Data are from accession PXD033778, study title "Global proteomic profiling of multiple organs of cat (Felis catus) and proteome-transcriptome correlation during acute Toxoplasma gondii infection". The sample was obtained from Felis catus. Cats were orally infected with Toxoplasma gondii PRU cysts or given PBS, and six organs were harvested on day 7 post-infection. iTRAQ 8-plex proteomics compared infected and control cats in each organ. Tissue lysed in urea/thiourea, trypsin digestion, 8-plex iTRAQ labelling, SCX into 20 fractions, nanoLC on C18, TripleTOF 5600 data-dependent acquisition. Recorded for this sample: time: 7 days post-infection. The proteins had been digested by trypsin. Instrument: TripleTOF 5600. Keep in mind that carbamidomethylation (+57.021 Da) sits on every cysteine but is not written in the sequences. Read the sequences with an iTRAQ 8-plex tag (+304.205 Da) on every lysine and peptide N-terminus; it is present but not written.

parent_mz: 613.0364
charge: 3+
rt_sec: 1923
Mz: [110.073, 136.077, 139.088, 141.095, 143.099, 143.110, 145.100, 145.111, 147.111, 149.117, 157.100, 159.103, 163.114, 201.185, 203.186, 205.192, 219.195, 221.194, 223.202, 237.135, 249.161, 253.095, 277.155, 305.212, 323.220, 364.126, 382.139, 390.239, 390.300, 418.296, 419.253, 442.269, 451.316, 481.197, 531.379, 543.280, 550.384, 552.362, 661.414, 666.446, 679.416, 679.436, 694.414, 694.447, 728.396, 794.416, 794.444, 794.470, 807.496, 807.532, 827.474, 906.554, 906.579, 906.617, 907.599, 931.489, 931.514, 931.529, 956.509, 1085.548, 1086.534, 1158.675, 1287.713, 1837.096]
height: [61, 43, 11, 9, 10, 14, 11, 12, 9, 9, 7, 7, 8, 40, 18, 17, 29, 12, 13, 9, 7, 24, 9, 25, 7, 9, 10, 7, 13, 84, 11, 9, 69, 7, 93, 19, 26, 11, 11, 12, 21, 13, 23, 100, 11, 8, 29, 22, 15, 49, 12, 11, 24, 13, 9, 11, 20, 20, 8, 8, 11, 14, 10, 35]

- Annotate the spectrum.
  [(451.316, "y1"), (550.384, "y2"), (679.436, "y3"), (794.444, "y4"), (931.514, "y5"), (418.296, "b1"), (531.379, "b2"), (694.447, "b3"), (807.532, "b4"), (906.579, "b5"), (1158.675, "b7"), (1287.713, "b8"), (661.414, "y3-H2O"), (390.300, "a1"), (666.446, "a3"), (1837.096, "prec"), (237.135, "internal-VH"), (249.161, "internal-IY-CO"), (277.155, "internal-IY"), (390.239, "internal-IYI"), (110.073, "immonium H"), (136.077, "immonium Y"), (305.212, "cleaved tag")]

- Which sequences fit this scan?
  {"IIYIVHDEVK": "almost certain, 99%"}

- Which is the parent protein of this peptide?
  Proteasome subunit alpha type (PSMA3, A0A337SD26), residues 197 to 206.

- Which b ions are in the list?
  b1, b2, b3, b4, b5, b7 and b8.

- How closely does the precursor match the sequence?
  The calculated m/z equals 613.0396; accordingly, the error equals -5.3 ppm.